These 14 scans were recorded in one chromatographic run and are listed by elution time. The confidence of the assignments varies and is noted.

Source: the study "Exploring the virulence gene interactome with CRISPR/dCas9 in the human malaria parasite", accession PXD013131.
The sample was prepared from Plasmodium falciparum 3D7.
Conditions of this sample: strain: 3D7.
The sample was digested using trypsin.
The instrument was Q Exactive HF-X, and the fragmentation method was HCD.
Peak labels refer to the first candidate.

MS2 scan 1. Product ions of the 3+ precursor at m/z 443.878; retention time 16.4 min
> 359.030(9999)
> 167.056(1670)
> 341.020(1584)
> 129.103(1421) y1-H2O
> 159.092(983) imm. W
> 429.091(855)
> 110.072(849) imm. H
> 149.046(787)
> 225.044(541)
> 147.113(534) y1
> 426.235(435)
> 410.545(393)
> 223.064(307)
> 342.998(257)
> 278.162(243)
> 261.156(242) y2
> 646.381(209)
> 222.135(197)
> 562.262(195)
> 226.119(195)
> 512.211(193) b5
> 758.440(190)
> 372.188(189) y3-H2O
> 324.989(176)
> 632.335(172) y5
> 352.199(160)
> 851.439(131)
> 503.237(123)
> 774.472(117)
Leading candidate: HGESTWNKENK
Confidence: fairly confident, 90%
Cleavages seen: 4 of 10; Species: Plasmodium falciparum

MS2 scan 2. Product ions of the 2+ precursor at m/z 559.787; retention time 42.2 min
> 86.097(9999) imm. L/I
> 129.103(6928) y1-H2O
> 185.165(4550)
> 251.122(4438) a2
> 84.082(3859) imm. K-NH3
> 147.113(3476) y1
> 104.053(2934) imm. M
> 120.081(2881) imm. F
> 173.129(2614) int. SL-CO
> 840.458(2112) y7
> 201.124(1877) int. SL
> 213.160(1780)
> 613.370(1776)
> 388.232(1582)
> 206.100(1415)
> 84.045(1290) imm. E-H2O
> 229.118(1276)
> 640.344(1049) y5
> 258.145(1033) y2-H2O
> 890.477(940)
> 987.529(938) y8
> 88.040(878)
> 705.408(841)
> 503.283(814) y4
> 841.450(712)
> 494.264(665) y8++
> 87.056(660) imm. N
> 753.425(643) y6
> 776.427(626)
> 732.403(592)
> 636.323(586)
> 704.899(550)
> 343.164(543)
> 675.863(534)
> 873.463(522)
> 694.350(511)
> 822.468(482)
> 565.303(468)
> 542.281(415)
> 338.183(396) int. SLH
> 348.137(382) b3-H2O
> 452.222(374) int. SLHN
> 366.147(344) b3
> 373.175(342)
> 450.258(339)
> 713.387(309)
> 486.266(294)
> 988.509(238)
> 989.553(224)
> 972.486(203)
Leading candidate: MFSLHNLEK
Confidence: confident, 99%
Cleavages seen: 6 of 8; Species: Plasmodium falciparum

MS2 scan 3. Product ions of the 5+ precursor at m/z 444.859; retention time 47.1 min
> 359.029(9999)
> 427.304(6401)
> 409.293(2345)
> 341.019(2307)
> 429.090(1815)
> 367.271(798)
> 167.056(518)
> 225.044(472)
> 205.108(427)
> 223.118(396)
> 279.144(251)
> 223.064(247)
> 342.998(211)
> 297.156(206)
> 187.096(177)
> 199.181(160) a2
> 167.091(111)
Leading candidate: ILSTLNKEDLKPSVSVALHR
Confidence: tentative, 60%
Not ruled out: something else - tentative, 40%

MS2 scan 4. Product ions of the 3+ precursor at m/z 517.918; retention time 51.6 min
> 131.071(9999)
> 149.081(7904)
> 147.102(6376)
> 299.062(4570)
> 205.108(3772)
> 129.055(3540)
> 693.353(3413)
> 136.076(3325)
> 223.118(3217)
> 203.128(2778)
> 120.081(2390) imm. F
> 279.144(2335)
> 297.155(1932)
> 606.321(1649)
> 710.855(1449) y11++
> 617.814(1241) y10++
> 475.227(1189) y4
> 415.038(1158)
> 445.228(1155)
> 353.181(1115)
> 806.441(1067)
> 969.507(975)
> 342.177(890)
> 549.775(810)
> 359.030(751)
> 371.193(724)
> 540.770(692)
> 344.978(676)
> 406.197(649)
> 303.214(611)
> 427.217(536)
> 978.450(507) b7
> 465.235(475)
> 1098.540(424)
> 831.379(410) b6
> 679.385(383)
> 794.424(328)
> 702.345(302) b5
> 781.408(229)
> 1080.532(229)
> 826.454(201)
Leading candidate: MWIRDEFVNGER
Confidence: fairly confident, 90%
Cleavages seen: 6 of 11; Species: Plasmodium falciparum
Probable second peptide in the scan: NNLIEYISSTDRK (3+, m/z 518.27): y2 303.214, b3 342.177, y5 606.321, y6 693.353, y7 806.441, y8 969.507, y9 1098.540

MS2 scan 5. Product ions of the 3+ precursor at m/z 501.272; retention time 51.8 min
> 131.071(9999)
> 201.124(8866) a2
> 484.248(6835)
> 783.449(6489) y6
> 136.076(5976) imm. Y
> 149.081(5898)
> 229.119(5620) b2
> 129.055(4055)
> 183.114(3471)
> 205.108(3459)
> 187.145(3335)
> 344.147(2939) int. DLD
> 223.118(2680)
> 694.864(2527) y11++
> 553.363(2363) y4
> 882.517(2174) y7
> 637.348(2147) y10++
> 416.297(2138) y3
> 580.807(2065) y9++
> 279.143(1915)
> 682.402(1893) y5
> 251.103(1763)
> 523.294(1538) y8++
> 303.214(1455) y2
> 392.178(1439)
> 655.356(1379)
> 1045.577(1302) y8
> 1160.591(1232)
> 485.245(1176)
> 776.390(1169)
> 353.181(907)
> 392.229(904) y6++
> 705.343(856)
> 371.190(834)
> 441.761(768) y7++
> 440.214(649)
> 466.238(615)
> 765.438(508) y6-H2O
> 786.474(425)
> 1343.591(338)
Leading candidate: LDLDYVTEHIRK
Confidence: confident, 99%
Cleavages seen: 10 of 11; Species: Plasmodium falciparum

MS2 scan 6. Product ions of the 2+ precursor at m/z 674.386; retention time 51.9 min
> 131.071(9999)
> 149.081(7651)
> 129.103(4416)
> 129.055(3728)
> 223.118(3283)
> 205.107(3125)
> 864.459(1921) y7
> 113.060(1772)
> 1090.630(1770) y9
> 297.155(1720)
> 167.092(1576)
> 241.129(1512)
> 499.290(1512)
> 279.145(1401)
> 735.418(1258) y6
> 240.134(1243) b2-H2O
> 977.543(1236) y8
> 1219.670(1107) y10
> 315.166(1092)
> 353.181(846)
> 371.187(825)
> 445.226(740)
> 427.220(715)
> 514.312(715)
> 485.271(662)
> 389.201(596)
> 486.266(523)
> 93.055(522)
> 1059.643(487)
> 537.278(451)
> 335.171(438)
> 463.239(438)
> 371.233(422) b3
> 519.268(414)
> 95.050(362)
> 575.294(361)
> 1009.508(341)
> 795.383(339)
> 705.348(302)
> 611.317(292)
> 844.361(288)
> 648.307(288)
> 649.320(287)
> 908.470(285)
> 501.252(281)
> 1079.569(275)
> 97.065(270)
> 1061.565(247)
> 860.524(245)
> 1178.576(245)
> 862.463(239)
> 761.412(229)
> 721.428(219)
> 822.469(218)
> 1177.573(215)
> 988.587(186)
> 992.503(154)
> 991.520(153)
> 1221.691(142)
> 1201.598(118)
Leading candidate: KELIEGYNILR
Confidence: fairly confident, 90%
Cleavages seen: 5 of 10; Species: Plasmodium falciparum

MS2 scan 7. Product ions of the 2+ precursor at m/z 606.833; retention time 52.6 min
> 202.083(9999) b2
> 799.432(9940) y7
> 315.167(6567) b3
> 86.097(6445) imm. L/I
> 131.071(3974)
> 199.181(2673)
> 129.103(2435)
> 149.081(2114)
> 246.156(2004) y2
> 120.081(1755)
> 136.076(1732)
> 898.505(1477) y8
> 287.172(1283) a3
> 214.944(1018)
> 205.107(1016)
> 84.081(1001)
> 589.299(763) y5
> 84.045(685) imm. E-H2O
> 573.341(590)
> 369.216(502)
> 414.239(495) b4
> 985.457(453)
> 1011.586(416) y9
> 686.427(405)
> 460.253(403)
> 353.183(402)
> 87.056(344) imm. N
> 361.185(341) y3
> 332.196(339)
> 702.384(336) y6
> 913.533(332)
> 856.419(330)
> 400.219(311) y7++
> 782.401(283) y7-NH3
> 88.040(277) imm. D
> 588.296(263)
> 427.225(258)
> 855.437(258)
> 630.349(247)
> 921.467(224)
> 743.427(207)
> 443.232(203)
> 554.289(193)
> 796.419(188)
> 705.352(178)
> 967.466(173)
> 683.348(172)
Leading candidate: SNIVPIVEDAR
Confidence: fairly confident, 95%
Cleavages seen: 7 of 10; Species: Plasmodium falciparum

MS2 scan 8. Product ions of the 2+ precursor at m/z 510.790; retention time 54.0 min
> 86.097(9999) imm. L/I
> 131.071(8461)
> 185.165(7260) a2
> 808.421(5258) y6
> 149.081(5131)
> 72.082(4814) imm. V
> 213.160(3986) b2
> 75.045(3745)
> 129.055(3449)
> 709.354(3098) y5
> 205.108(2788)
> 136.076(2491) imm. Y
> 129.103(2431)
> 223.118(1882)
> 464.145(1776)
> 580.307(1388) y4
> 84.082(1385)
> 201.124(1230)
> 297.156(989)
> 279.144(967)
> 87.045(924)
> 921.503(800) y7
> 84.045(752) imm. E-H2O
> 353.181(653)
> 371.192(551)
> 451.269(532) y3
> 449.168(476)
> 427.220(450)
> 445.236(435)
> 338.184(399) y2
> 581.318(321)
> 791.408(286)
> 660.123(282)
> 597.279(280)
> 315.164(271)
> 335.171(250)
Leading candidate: VLVEELYR
Confidence: confident, 99%
Cleavages seen: 6 of 7; Species: Plasmodium falciparum

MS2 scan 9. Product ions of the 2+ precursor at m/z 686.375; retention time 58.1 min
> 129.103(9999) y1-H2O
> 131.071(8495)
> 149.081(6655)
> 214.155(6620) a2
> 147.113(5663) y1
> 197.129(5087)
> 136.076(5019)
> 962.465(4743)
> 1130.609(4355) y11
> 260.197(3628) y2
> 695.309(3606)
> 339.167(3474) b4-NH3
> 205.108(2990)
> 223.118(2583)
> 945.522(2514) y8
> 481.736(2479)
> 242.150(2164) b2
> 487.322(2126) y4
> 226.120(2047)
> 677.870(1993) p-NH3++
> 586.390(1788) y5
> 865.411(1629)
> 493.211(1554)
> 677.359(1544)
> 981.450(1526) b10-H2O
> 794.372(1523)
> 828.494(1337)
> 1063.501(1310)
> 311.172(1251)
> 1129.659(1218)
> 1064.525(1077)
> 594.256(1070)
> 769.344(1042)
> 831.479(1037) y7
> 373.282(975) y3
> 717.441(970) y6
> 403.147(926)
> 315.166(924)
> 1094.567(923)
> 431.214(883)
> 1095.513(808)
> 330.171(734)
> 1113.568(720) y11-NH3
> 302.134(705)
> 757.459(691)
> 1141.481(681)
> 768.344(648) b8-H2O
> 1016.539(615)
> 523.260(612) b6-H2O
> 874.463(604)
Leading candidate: QLGGANNMVNILK
Confidence: confident, 99%
Cleavages seen: 9 of 12; Species: Plasmodium falciparum

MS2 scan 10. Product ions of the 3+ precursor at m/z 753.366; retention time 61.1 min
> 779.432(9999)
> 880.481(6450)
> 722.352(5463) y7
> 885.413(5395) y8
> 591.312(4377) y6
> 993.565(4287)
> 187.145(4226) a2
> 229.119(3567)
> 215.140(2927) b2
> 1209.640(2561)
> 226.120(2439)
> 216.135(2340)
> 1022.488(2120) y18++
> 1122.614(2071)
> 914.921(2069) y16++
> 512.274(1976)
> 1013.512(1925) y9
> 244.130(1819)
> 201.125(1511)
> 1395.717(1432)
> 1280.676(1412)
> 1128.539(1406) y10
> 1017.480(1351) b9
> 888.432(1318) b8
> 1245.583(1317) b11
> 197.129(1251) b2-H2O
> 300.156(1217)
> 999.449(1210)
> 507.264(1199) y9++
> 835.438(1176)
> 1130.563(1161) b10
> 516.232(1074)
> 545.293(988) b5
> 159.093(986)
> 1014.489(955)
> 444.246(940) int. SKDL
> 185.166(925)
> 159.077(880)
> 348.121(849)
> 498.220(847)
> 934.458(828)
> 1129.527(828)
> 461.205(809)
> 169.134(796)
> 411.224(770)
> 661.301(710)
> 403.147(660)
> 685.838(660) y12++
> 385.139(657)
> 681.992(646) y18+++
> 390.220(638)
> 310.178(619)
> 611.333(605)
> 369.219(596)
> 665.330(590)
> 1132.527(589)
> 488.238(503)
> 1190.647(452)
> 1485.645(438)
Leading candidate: LTSKDLDDELDKYMGSSNVK
Confidence: confident, 99%
Cleavages seen: 10 of 19; Species: Plasmodium falciparum

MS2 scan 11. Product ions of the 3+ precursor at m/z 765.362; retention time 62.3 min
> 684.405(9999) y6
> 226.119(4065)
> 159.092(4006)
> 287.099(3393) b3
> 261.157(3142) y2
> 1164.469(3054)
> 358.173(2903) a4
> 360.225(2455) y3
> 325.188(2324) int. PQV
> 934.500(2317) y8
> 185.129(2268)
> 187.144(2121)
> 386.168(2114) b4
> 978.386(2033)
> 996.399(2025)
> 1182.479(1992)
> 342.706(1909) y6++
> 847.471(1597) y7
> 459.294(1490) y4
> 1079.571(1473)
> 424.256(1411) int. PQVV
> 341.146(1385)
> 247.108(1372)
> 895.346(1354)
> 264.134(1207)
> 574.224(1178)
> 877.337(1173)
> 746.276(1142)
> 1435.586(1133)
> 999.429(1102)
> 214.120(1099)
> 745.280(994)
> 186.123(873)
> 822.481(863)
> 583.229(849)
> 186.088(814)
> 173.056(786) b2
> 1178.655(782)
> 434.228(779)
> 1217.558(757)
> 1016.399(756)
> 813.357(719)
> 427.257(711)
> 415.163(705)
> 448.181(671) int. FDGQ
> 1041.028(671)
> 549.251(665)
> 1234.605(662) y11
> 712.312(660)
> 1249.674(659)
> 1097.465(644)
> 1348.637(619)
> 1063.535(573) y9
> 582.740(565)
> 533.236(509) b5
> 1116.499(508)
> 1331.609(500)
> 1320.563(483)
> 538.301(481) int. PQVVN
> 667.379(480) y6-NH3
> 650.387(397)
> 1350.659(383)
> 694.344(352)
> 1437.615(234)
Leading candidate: GDNVFDGQINGNESYPQVVNK
Confidence: confident, 99%
Cleavages seen: 12 of 20; Species: Plasmodium falciparum

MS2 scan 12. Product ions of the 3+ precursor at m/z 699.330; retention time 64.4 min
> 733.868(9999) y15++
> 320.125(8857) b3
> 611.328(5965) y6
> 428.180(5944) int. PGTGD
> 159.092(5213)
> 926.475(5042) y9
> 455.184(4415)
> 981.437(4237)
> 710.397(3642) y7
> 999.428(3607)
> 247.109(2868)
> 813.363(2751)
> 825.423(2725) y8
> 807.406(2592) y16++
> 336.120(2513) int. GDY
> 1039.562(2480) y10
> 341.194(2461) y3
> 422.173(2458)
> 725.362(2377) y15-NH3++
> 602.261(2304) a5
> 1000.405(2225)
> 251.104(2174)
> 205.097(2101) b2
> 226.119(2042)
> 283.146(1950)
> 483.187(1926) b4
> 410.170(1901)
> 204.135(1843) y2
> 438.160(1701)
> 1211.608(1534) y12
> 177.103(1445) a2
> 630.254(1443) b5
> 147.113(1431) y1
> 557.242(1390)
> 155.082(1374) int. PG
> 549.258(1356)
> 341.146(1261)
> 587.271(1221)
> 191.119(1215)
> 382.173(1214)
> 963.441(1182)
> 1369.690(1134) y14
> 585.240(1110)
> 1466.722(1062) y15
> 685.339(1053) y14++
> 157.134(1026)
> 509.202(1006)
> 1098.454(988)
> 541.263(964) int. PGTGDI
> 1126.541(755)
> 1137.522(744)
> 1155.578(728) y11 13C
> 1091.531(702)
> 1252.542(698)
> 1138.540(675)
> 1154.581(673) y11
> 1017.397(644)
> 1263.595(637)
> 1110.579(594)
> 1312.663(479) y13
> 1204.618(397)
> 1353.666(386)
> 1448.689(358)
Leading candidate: FGDYFPGTGDITDVGVNHGK
Confidence: confident, 99%
Cleavages seen: 16 of 19; Species: Plasmodium falciparum

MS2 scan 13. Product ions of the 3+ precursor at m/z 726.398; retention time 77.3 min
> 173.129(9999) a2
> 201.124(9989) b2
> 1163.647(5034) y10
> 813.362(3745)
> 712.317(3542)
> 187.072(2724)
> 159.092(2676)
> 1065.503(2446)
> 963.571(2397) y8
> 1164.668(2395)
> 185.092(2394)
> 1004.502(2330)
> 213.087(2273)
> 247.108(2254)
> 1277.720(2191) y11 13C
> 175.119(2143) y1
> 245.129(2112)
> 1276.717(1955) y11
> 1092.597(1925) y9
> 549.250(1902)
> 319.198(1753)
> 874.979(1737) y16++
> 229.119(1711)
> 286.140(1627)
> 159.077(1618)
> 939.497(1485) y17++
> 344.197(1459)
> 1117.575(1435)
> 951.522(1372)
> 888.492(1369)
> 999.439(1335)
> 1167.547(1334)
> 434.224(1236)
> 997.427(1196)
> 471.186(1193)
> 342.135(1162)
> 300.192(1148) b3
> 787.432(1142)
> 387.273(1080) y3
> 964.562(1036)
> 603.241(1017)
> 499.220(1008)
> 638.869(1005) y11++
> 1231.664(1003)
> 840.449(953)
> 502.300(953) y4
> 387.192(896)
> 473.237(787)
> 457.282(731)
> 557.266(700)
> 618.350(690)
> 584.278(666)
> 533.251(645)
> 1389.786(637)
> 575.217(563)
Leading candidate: SLVESGNTLIAEGYLKDVIR
Confidence: confident, 99%
Cleavages seen: 10 of 19; Species: Plasmodium falciparum

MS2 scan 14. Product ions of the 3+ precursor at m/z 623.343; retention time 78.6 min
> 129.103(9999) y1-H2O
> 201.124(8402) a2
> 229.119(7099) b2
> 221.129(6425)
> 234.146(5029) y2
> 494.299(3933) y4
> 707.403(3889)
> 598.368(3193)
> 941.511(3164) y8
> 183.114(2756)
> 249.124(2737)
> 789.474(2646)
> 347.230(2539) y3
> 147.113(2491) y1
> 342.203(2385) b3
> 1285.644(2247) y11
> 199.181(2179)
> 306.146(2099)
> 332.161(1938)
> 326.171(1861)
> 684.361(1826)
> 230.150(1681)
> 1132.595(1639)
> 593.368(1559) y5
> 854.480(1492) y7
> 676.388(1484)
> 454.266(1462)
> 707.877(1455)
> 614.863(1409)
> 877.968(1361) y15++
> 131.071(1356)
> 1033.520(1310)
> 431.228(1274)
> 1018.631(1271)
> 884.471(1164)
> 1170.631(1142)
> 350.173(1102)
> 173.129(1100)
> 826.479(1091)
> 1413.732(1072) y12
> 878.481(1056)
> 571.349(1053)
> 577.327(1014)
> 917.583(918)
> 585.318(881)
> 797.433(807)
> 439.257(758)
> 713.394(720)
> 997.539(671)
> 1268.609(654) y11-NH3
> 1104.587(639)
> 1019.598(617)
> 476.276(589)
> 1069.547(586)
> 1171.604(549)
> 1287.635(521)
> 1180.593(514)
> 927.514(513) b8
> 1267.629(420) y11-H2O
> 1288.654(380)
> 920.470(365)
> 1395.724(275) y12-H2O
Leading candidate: IDIIKDTQSFNVFLSK
Confidence: confident, 99%
Cleavages seen: 12 of 15; Species: Plasmodium falciparum